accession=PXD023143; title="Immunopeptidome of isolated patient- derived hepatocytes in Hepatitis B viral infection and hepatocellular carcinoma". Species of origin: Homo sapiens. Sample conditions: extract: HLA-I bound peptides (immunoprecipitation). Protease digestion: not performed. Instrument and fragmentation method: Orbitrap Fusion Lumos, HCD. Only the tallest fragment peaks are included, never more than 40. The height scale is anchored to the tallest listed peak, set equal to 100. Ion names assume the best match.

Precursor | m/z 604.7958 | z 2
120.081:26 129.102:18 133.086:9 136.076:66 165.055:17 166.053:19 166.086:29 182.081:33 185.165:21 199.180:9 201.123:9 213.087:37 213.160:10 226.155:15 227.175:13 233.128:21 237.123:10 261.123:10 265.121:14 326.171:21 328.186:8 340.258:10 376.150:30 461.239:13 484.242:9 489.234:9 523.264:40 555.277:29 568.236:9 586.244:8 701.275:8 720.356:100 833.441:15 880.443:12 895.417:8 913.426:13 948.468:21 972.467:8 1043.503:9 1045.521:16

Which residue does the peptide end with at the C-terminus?
It is phenylalanine (F).

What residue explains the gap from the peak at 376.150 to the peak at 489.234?
Gap 113.084: leucine or isoleucine (L/I), residue mass 113.084.

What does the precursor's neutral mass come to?
That works out to 1207.577 Da: (m/z − 1.00728) × 2.

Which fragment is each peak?
y1 +F (166.086) | y2 +A (237.123) | y6 (720.356) | y7 +I (833.441) | y8 +D (948.468) | y9 +P (1045.521) | y9(2+) (523.264) | b2 +YP (261.123) | b3 +D (376.150) | b4 +I (489.234) | b8 (972.467) | b9 +A (1043.503) | a2 (233.128) | a4 (461.239) | PD internal (213.087) | PK internal (226.155) | PDI internal (326.171) | PKEE internal (484.242) | PKEEA internal (555.277) | F immonium (120.081) | Y immonium (136.076)

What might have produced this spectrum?
YPDIPKEEAF - 99%

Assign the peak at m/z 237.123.
The ion y2 gives the peak at m/z 237.123; it corresponds to the last 2 residues (AF), charge 1+.